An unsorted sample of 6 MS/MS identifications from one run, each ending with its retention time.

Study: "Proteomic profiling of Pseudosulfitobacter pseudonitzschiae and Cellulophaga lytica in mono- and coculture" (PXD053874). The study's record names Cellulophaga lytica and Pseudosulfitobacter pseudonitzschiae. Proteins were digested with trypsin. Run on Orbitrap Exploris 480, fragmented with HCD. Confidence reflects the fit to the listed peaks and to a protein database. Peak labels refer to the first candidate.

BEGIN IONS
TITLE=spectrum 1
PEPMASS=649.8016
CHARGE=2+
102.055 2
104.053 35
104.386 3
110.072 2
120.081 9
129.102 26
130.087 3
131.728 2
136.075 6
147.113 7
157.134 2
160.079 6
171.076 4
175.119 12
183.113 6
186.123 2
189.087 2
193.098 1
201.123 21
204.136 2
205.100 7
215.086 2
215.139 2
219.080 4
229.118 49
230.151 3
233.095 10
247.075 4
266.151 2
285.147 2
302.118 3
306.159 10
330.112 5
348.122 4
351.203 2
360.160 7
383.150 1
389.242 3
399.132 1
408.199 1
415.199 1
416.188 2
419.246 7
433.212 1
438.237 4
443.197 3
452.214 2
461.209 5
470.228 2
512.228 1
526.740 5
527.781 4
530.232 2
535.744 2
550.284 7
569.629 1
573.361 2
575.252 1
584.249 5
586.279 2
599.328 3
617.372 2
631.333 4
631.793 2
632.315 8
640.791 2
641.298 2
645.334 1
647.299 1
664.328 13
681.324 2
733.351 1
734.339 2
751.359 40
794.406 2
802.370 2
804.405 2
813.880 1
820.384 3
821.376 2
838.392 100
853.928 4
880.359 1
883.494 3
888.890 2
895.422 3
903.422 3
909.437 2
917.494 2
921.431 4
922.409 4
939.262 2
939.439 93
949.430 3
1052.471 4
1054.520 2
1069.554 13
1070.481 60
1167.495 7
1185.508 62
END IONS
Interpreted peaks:
m/z 104.05: immonium M
m/z 171.08: internal TS-H2O
m/z 175.12: y1
m/z 189.09: internal TS
m/z 201.12: a2
m/z 205.10: internal MT-CO
m/z 215.09: internal MT-H2O
m/z 219.08: internal DM-CO
m/z 229.12: b2
m/z 233.10: internal MT
m/z 247.08: internal DM
m/z 306.16: y2
m/z 330.11: internal DMT-H2O
m/z 348.12: internal DMT
m/z 360.16: b3
m/z 419.25: y3
m/z 433.21: a4
m/z 443.20: b4-H2O
m/z 461.21: b4
m/z 470.23: y8++
m/z 526.74: y9-H2O++
m/z 530.23: b5-H2O
m/z 535.74: y9++
m/z 550.28: y4
m/z 584.25: y10-H2O++
m/z 640.79: p-H2O++
m/z 641.30: p-H2O++ iso1
m/z 647.30: y5-NH3
m/z 664.33: y5
m/z 733.35: y6-H2O
m/z 734.34: y6-NH3
m/z 751.36: y6
m/z 820.38: y7-H2O
m/z 838.39: y7
m/z 880.36: b8
m/z 921.43: y8-H2O
m/z 922.41: y8-NH3
m/z 939.44: y8
m/z 1052.47: y9-H2O
m/z 1070.48: y9
m/z 1167.50: y10-H2O
m/z 1185.51: y10
Rank 1: IDMTSSNMLMR
Match confidence: confident
Recorded at 29.2 min

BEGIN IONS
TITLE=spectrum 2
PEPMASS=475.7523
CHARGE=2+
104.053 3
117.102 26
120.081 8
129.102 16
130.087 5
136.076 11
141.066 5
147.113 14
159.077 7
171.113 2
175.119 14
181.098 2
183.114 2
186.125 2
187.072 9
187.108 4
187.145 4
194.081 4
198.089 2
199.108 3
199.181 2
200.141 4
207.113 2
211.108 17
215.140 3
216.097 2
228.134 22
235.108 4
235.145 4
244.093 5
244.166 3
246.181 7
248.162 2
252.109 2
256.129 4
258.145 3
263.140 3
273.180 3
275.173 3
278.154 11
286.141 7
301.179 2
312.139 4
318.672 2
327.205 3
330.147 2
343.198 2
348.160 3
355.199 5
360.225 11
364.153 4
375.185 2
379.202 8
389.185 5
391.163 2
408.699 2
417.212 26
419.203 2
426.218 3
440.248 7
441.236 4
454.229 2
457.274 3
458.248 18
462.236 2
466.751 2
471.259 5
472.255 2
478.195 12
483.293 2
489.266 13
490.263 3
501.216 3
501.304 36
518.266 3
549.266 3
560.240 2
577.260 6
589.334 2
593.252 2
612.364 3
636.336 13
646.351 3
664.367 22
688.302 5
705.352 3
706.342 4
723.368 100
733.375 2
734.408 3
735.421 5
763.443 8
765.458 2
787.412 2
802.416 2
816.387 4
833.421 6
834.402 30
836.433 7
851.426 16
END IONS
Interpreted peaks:
m/z 120.08: immonium F
m/z 129.10: y1-H2O
m/z 130.09: y1-NH3
m/z 147.11: y1
m/z 198.09: internal QS-H2O
m/z 200.14: a2
m/z 207.11: internal SF-CO
m/z 211.11: b2-NH3
m/z 216.10: internal QS
m/z 228.13: b2
m/z 235.11: internal SF
m/z 244.09: internal EN
m/z 246.18: y2
m/z 318.67: y5++
m/z 343.20: y3-NH3
m/z 360.23: y3
m/z 364.15: internal SFE
m/z 391.16: internal FEN
m/z 417.21: y7-H2O++
m/z 426.22: y7++
m/z 462.24: b4
m/z 471.26: y4-H2O
m/z 478.20: internal SFEN
m/z 489.27: y4
m/z 636.34: y5
m/z 705.35: y6-H2O
m/z 706.34: y6-NH3
m/z 723.37: y6
m/z 833.42: y7-H2O
m/z 834.40: y7-NH3
m/z 851.43: y7
Rank 1: VQSFENVK
Match confidence: confident
Recorded at 15.4 min

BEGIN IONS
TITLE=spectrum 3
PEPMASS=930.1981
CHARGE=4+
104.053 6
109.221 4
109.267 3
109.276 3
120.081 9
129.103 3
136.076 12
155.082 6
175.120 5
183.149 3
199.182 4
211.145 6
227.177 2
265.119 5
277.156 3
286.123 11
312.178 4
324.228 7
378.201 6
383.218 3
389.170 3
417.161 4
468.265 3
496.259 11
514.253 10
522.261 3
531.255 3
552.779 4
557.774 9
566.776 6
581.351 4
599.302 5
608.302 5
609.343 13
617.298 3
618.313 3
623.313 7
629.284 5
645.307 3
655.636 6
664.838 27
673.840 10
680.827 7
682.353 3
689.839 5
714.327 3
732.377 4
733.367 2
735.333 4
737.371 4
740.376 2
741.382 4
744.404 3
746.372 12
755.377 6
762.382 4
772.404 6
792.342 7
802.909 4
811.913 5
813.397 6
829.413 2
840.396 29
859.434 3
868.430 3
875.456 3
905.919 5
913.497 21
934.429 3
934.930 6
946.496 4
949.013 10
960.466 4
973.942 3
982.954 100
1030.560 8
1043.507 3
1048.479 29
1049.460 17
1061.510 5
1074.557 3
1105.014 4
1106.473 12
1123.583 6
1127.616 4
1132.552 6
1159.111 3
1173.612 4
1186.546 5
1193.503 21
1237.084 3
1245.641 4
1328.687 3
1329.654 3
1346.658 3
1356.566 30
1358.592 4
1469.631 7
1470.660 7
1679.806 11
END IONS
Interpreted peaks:
m/z 104.05: immonium M
m/z 120.08: immonium F
m/z 136.08: immonium Y
m/z 155.08: internal PG
m/z 175.12: y1
m/z 183.15: internal PL-CO
m/z 199.18: internal LI-CO
m/z 211.15: internal PL
m/z 227.18: internal LI
m/z 265.12: internal TY
m/z 277.16: internal YL
m/z 286.12: internal MPG
m/z 312.18: y2
m/z 324.23: internal PLI
m/z 378.20: internal LTY
m/z 383.22: y3
m/z 417.16: internal MPGM
m/z 496.26: internal PGMPL
m/z 514.25: y4
m/z 522.26: b9-H2O++
m/z 531.26: b9++
m/z 557.77: b10-H2O++
m/z 566.78: b10++
m/z 609.34: internal PGMPLI
m/z 623.31: b11++
m/z 629.28: y5
m/z 655.64: y17+++
m/z 664.84: b12-H2O++
m/z 673.84: b12++
m/z 682.35: internal PNNKEV
m/z 714.33: b6
m/z 735.33: y12++
m/z 746.37: b13-H2O++
m/z 755.38: b13++
m/z 792.34: y6
m/z 802.91: b14-H2O++
m/z 811.91: b14++
m/z 813.40: b7
m/z 840.40: y14++
m/z 868.43: b15-H2O++
m/z 905.92: y15++
m/z 934.43: y16++
m/z 934.93: y16++ iso1
m/z 960.47: b8
m/z 973.94: y17-H2O++
m/z 982.95: y17++
m/z 1043.51: b9-H2O
m/z 1048.48: y18++
m/z 1049.46: y8
m/z 1061.51: b9
m/z 1105.01: y19++
m/z 1106.47: y9
m/z 1132.55: b10
m/z 1186.55: y20++
m/z 1193.50: y10
m/z 1237.08: y21++
m/z 1245.64: b11
m/z 1328.69: b12-H2O
m/z 1329.65: b12-NH3
m/z 1346.66: b12
m/z 1356.57: y11
m/z 1469.63: y12
m/z 1679.81: y14
Rank 1: MPNNKEVFTALTYLMPGMPLIYSGQEYDMAHR
Match confidence: confident
Recorded at 52.1 min

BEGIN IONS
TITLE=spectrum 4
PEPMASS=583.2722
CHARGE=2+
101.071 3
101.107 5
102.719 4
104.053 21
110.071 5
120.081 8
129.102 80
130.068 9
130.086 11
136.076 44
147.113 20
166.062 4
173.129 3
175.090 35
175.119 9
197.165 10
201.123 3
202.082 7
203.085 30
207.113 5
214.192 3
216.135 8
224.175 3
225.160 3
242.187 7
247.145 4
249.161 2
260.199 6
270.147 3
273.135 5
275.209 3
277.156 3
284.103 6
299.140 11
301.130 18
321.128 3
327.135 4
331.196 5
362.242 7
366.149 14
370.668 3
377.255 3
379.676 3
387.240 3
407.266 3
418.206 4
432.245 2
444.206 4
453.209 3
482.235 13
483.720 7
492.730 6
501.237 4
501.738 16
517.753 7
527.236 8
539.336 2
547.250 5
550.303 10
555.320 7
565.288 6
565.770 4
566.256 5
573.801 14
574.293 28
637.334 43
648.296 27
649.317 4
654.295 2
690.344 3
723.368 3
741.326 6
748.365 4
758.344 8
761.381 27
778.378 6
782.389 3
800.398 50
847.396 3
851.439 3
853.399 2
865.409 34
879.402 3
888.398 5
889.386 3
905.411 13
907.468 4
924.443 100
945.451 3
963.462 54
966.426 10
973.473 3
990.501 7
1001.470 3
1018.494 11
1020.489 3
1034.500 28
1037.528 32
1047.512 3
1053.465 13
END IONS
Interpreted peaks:
m/z 101.11: immonium K
m/z 104.05: immonium M
m/z 129.10: y1-H2O
m/z 130.09: y1-NH3
m/z 136.08: immonium Y
m/z 147.11: y1
m/z 175.09: a2
m/z 203.09: b2
m/z 275.21: y2
m/z 362.24: y3
m/z 366.15: b3
m/z 482.24: y8++
m/z 517.75: y9++
m/z 550.30: y5
m/z 637.33: y6
m/z 782.39: y7-H2O
m/z 800.40: y7
m/z 945.45: y8-H2O
m/z 963.46: y8
m/z 1034.50: y9
Rank 1: MAYYSGMSKK
Match confidence: confident
Apparently also in the isolation window: KIYLTENER [z=2] - y1 175.12, b2 242.19, y3 418.21, y4 547.25, y5 648.30, y6 761.38, y7 924.44, y8 1037.53
Recorded at 14.2 min

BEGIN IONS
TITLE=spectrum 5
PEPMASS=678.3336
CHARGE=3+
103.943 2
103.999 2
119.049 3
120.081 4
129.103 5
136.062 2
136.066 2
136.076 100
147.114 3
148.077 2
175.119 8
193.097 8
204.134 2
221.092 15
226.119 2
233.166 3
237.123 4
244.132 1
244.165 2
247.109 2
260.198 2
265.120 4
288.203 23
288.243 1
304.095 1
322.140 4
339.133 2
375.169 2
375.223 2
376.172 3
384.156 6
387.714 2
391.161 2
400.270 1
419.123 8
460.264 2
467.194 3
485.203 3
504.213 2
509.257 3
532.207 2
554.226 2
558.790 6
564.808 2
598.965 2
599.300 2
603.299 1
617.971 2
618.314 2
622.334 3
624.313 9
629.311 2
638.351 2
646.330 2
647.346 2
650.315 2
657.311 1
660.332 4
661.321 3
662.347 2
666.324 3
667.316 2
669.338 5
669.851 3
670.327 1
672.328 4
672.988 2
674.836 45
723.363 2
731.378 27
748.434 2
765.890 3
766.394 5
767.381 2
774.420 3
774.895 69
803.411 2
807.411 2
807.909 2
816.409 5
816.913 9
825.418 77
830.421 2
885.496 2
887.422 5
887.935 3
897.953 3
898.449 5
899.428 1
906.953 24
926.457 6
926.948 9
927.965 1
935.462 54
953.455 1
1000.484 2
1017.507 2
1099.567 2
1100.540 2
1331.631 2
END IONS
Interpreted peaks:
m/z 136.08: immonium Y
m/z 175.12: y1
m/z 193.10: a2
m/z 221.09: b2
m/z 237.12: internal YT-CO
m/z 247.11: internal YT-H2O
m/z 265.12: internal YT
m/z 322.14: internal GYT
m/z 384.16: b3
m/z 387.71: y6++
m/z 460.26: y3
m/z 467.19: b4-H2O
m/z 485.20: b4
m/z 509.26: y8++
m/z 554.23: b5-H2O
m/z 558.79: y9++
m/z 624.31: y10++
m/z 646.33: y5
m/z 666.32: y11-NH3++
m/z 672.33: p-H2O+++
m/z 674.84: y11++
m/z 731.38: y12++
m/z 765.89: y13-H2O++
m/z 766.39: y13-H2O++ iso1
m/z 774.42: y6
m/z 774.90: y13++
m/z 816.41: y14-H2O++
m/z 816.91: y14-NH3++
m/z 825.42: y14++
m/z 897.95: y15-H2O++
m/z 898.45: y15-H2O++ iso1
m/z 906.95: y15++
m/z 926.46: y16-H2O++
m/z 926.95: y16-NH3++
m/z 935.46: y16++
m/z 1000.48: y8-NH3
m/z 1017.51: y8
m/z 1331.63: y11-NH3
Rank 1: YGYTSITMVNEKGERER
Match confidence: confident
Recorded at 20.4 min

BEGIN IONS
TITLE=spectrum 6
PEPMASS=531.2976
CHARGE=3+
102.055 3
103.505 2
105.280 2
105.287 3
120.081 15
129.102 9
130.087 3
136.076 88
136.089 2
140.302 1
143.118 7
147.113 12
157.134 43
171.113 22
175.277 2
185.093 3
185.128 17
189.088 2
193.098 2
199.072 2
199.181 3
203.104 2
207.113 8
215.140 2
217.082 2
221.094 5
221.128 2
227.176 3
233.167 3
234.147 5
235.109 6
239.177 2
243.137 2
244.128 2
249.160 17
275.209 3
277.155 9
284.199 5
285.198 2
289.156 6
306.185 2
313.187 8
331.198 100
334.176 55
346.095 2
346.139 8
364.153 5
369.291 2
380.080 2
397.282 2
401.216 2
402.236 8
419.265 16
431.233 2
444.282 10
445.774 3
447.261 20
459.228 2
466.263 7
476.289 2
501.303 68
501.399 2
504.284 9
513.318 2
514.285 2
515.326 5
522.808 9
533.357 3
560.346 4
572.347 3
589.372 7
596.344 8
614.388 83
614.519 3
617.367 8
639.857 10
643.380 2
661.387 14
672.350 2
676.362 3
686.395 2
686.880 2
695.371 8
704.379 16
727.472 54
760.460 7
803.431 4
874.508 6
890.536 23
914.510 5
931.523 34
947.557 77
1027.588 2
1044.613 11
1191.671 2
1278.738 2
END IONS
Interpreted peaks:
m/z 102.06: immonium E
m/z 120.08: immonium F
m/z 129.10: y1-H2O
m/z 130.09: y1-NH3
m/z 147.11: y1
m/z 157.13: a2
m/z 185.13: b2
m/z 275.21: y2
m/z 331.20: y6++
m/z 346.14: internal ESF-H2O
m/z 364.15: internal ESF
m/z 466.26: y9++
m/z 514.29: y10-NH3++
m/z 515.33: y5-NH3
m/z 522.81: y10++
m/z 596.34: y11++
m/z 639.86: y12++
m/z 643.38: y6-H2O
m/z 661.39: y6
m/z 695.37: y13-H2O++
m/z 704.38: y13++
m/z 760.46: y7
m/z 874.51: y8
m/z 914.51: y9-NH3
m/z 931.52: y9
m/z 1027.59: y10-NH3
m/z 1044.61: y10
m/z 1191.67: y11
Rank 1: ALESFLGNVEGSLKK
Match confidence: confident
Apparently also in the isolation window: IGYLLGLPSK [z=2] - b2 171.11, y2 234.15, b3 334.18, y4 444.28, b4 447.26, y5 501.30, b5 560.35, y6 614.39, b6 617.37, y7 727.47, y8 890.54, y9 947.56
Recorded at 34.2 min